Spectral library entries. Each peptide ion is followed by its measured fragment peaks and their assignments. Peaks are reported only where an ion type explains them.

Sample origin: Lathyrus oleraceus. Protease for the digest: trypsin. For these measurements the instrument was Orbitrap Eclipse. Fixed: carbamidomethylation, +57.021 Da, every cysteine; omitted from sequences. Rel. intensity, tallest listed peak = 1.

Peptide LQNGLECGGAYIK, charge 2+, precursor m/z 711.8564
```text
129.102;0.06 (y1-H2O)
130.086;0.07 (y1-NH3)
136.075;0.11 (Imm-Y)
147.113;0.12 (y1)
225.123;0.23 (b2-NH3)
242.150;0.45 (b2)
260.197;0.10 (y2)
285.156;0.10 (int NGL)
356.193;0.06 (b3)
396.188;0.09 (b4-NH3)
413.215;0.06 (b4)
423.261;0.12 (y3)
494.298;0.05 (y4)
551.321;0.06 (y5)
608.341;0.23 (y6)
646.310;0.19 (y12-H2O²⁺)
751.344;0.07 (y7-NH3)
768.372;0.48 (y7)
879.404;0.11 (y8-H2O)
897.415;0.56 (y8)
1010.498;0.17 (y9)
1067.519;0.42 (y10)
1164.536;0.15 (y11-NH3)
1181.562;1.00 (y11)
1292.595;0.09 (y12-NH3)
```
Reliability: firm, 99%